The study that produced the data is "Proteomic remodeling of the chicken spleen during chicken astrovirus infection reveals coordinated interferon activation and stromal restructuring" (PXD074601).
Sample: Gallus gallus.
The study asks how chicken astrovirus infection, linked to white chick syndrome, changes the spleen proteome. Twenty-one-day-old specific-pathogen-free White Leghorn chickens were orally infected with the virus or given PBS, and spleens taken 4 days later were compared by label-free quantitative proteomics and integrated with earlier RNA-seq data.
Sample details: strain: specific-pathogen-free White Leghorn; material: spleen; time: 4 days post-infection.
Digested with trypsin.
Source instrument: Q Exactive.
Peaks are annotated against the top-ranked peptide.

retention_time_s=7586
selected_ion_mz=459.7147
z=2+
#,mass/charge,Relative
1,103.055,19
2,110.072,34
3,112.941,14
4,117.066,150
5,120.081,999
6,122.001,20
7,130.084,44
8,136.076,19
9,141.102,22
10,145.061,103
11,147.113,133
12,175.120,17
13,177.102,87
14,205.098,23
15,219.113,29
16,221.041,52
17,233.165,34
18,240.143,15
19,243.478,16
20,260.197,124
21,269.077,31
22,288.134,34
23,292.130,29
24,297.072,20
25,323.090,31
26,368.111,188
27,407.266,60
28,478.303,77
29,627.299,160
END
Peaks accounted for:
  147.113 y1
  260.197 y2
  407.266 y3
  478.303 y4
  627.299 y5
  145.061 b2
  292.130 b3
  117.066 a2
  177.102 int. GF-CO
  205.098 int. GF
  219.113 int. AF
  221.041 int. C(mmts)A
  269.077 int. FC(mmts)-CO
  297.072 int. FC(mmts)
  368.111 int. FC(mmts)A
  120.081 imm. F
Leading candidate: SGFC(mmts)AFLK, 0.99
Chemical formula: C42H63N9O10S2
Theoretical neutral mass: 917.4139 Da
Intensity explained: 88%
Cleavages seen: 6 of 7
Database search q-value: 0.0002
Observed mass: 917.415 Da
Residues whose order the peaks leave open: S1-G2